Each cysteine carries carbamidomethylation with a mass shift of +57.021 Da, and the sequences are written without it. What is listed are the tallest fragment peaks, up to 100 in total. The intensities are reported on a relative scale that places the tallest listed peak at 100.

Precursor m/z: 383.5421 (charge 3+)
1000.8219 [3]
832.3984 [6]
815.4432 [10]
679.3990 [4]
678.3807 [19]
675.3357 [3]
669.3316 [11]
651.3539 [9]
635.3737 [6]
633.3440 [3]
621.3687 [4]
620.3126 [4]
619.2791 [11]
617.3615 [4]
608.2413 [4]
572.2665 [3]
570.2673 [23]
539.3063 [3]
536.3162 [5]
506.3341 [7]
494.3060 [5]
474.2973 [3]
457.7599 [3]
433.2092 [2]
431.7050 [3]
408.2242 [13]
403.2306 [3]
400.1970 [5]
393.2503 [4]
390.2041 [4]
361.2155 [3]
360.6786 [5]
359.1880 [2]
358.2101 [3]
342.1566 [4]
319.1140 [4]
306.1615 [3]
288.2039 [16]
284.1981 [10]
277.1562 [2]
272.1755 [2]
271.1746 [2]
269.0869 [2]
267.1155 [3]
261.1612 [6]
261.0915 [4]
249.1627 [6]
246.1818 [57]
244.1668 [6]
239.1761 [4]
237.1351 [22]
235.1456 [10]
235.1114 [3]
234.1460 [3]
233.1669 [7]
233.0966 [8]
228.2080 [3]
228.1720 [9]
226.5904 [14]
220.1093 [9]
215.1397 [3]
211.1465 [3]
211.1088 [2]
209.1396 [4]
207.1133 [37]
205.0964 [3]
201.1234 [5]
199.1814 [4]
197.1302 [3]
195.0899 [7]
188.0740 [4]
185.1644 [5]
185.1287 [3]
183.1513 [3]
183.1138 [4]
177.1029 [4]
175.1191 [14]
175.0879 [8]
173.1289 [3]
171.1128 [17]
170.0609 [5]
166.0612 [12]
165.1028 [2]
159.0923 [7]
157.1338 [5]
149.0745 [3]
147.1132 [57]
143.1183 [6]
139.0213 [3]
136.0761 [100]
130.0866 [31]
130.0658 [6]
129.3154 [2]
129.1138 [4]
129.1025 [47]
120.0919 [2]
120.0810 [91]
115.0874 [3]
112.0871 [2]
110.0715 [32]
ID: AYVHGFLDVK
Reliability: near certain
Could also be: nothing close
Modifications: none | Calculated monoisotopic mass: 1147.6026 Da | Precursor mass error: +1.6 ppm | Matched intensity: 60% | Backbone bonds with an ion: 7 of 9 | Precursor neutral mass: 1147.604 Da | Residues whose order the peaks leave open: A1-Y2, L7-D8
Interpreted peaks: 147.1132 [y1], 246.1818 [y2], 474.2973 [y4], 621.3687 [y5], 678.3807 [y6], 815.4432 [y7], 408.2242 [y7^2+], 457.7599 [y8^2+], 235.1114 [b2], 675.3357 [b6], 129.1025 [y1-18], 130.0866 [y1-17], 228.1720 [y2-18], 207.1133 [a2], 177.1029 [int GF-28], 195.0899 [int HG], 205.0964 [int GF], 209.1396 [int VH-28], 233.1669 [int FL-28], 237.1351 [int VH], 261.1612 [int FL], 342.1566 [int HGF], 400.1970 [int YVH], 433.2092 [int GFLD], 110.0715 [imm. H], 120.0810 [imm. F], 136.0761 [imm. Y]

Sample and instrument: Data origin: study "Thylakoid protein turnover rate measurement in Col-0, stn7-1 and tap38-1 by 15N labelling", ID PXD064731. Source organism: Arabidopsis thaliana. The sample: strain: Col-0; genotype: wild type; treatment: 15N metabolic labelling. Digested with trypsin. Data were collected with HCD fragmentation on Orbitrap Exploris 240.